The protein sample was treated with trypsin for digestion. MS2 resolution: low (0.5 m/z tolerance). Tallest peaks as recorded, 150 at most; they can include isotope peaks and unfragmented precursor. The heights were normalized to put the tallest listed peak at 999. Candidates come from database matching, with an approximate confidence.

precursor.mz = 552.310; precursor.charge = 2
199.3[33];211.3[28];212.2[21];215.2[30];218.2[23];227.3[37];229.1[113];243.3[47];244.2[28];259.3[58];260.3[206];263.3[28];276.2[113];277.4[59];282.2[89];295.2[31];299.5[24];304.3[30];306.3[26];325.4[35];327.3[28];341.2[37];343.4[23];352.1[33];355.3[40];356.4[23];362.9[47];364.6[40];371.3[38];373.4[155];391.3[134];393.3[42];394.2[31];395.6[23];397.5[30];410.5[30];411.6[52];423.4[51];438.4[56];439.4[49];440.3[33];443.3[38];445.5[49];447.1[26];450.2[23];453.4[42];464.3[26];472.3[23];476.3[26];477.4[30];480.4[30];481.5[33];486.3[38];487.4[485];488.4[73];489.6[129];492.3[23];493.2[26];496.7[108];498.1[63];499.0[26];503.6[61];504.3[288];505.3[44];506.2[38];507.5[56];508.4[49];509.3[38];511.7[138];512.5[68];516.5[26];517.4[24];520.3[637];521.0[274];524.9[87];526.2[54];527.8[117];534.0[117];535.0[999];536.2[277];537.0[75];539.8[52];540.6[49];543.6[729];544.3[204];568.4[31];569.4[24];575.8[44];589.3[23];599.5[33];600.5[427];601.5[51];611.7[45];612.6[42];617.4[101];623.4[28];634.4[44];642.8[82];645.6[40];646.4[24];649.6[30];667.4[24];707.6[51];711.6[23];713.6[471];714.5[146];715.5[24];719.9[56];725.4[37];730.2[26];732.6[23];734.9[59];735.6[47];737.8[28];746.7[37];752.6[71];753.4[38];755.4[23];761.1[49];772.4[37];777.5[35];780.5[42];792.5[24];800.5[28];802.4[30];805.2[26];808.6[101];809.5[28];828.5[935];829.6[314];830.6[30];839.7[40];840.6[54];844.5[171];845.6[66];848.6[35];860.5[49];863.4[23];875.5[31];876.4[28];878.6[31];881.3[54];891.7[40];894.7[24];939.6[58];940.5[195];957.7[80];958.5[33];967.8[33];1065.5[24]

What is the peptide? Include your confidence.
M[Oxidation]QDLLNILK (prob. 0.99)

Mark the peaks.
260.3 = y2, 373.4 = y3, 487.4 = y4, 600.5 = y5, 713.6 = y6, 828.5 = y7, 276.2 = b2, 391.3 = b3, 504.3 = b4, 617.4 = b5, 844.5 = b7, 957.7 = b8, 243.3 = y2-17, 486.3 = b4-18, 940.5 = b8-17, 543.6 = precursor-18^2, 488.4 = y4 M+1, 505.3 = b4 M+1, 601.5 = y5 M+1, 714.5 = y6 M+1, 829.6 = y7 M+1, 845.6 = b7 M+1, 958.5 = b8 M+1

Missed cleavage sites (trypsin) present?
None were missed.

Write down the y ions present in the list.
y2, y3, y4, y5, y6 and y7.

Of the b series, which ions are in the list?
b2, b3, b4, b5, b7 and b8.

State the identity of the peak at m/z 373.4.
The ion y3 gives the peak at m/z 373.4; it corresponds to the last 3 residues (ILK), charge 1+.